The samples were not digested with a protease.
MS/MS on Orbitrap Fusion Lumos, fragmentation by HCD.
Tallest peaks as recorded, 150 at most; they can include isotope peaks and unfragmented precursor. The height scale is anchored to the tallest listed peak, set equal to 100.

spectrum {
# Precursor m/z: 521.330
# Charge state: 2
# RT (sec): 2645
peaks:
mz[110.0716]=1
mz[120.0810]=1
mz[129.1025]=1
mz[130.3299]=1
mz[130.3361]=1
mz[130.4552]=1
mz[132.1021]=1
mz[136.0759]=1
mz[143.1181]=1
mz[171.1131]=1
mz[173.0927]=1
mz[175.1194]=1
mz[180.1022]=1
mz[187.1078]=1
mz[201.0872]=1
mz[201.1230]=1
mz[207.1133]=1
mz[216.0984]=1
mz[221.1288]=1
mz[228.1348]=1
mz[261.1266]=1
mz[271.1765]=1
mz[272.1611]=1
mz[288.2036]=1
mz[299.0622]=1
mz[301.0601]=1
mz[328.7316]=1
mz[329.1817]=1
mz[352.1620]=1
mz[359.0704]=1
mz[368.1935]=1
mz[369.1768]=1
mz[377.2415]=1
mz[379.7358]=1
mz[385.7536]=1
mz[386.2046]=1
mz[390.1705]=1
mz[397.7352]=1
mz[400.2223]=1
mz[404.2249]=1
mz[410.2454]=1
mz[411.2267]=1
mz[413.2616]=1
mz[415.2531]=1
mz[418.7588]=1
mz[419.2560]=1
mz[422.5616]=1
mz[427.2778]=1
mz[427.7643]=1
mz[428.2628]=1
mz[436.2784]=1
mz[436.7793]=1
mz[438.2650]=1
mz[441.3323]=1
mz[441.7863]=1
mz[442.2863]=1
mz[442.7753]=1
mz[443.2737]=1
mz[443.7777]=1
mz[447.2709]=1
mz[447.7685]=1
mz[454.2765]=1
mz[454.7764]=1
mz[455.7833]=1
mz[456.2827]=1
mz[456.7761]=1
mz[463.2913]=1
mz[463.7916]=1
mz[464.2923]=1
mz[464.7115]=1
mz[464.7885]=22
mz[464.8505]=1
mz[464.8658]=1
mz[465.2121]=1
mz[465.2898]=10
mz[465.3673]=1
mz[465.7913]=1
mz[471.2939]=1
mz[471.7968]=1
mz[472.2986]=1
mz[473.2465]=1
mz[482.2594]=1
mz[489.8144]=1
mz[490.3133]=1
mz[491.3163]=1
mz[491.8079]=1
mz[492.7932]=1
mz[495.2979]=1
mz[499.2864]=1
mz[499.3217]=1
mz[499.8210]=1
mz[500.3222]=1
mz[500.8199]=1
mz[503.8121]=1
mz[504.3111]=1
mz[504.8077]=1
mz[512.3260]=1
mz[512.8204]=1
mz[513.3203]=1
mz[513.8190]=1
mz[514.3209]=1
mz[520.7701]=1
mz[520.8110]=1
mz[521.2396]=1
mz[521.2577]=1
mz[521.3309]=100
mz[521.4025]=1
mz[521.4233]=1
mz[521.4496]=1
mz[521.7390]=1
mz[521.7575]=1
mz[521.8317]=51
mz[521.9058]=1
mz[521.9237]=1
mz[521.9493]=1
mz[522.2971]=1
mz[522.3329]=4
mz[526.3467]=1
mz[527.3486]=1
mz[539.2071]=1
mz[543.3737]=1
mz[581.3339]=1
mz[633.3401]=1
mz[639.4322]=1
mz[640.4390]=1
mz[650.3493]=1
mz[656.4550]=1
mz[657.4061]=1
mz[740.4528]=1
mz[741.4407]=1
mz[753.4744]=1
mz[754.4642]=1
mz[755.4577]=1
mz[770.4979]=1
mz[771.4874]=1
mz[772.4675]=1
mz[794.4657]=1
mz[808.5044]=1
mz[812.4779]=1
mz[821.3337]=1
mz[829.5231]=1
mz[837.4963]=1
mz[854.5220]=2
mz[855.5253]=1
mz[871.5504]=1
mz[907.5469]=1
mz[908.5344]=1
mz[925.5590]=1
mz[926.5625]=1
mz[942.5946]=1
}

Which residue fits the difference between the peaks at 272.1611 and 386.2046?
Gap of 114.0435 observed, consistent with residue mass 114.0429 for asparagine (N).

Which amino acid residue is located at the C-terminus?
Leucine or isoleucine (L/I).

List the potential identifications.
VATNLVRRL, 99%

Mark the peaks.
132.1021: y1
143.1181: a2
171.1131: b2
271.1765: y2-NH3
272.1611: b3
288.2036: y2
328.7316: y5(2+)
329.1817: internal TNL
368.1935: b4-H2O
369.1768: b4-NH3
377.2415: y6-NH3(2+)
385.7536: y6(2+)
386.2046: b4
400.2223: internal ATNL
427.2778: y3-NH3
427.7643: y7-NH3(2+)
428.2628: y7-NH3(2+) M+1
436.2784: y7(2+)
436.7793: y7(2+) M+1
447.2709: b8-NH3(2+)
447.7685: b8-NH3(2+) M+1
455.7833: b8(2+)
456.2827: b8(2+) M+1
471.2939: a5
471.7968: y8(2+)
472.2986: y8(2+) M+1
482.2594: b5-NH3
499.2864: b5
512.3260: p-H2O(2+)
512.8204: p-NH3(2+)
513.3203: p-NH3(2+) M+1
513.8190: p-NH3(2+) M+2
514.3209: p-NH3(2+) M+3
521.3309: p(2+)
526.3467: y4-NH3
527.3486: y4-NH3 M+1
543.3737: y4
581.3339: b6-NH3
639.4322: y5-NH3
640.4390: y5-NH3 M+1
656.4550: y5
753.4744: y6-NH3
754.4642: b7
770.4979: y6
854.5220: y7-NH3
855.5253: y7-NH3 M+1
871.5504: y7
925.5590: y8-NH3
926.5625: y8-NH3 M+1
942.5946: y8

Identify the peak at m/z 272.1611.
That peak, m/z 272.1611, is b3: the first 3 residues (VAT), charge 1+.

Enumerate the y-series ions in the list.
y1, y2, y4, y5, y6, y7 and y8.

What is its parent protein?
Lysophosphatidylserine lipase ABHD12 (ABHD12, Q8N2K0), residues 251 to 259.

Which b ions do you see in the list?
b2, b3, b4, b5, b7 and b8.